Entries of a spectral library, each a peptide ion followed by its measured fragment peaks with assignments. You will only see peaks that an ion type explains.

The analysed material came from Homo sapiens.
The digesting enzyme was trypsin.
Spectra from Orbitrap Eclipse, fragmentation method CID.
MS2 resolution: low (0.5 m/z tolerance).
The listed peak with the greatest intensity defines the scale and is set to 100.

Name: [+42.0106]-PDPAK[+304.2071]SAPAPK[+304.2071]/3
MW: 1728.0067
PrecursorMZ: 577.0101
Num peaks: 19
274.74 9 y2^2
358.80 54 y4^2
428.41 32 b5^2
451.34 82 y1
452.31 11 y1 iso1
462.79 17 b6-18^2
471.96 16 b6^2
498.39 100 b7-18^2
507.36 64 b7^2
548.37 39 y2
556.12 54 b8^2
630.93 16 b10-18^2
640.01 38 b10^2
716.49 83 y4
717.47 26 y4 iso1
787.68 14 y5
995.55 13 b7-18
1013.56 27 b7
1014.55 14 b7 iso1
Probability: 95%

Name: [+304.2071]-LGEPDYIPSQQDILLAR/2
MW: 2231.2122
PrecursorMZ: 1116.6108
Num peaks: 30
390.34 5 a1
418.31 20 b1
475.31 8 b2
576.38 11 a3
585.41 24 y5
604.40 71 b3
605.40 15 b3 iso1
701.42 4 b4
816.40 61 b5
817.48 21 b5 iso1
828.40 5 y7
951.59 5 a6
979.52 33 b6
980.47 19 b6 iso1
1043.69 6 y9
1044.57 4 y9 iso1
1064.59 8 a7
1092.56 68 b7
1093.57 44 b7 iso1
1140.64 100 y10
1141.63 89 y10 iso1
1253.68 13 y11
1416.80 49 y12
1532.78 5 b11
1628.86 66 y14
1629.87 95 b12-18
1630.86 23 b12-18 iso1
1647.79 14 b12
1648.76 13 b12 iso1
1814.88 16 y16
Probability: 99%

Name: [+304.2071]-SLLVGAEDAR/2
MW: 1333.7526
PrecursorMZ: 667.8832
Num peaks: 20
246.18 35 y2
361.18 5 y3
392.19 6 b1
505.33 7 b2
590.37 3 a3
601.16 3 y6-17
618.38 24 b3
619.31 5 b3 iso1
658.88 10 precursor-18^2
717.42 28 b4
718.35 6 b4 iso1
774.52 3 b5
830.39 7 y8
845.42 7 b6
943.46 6 y9
974.49 9 b7
1089.55 100 b8
1090.56 29 b8 iso1
1160.54 7 b9
1161.50 5 b9 iso1
Probability: 99%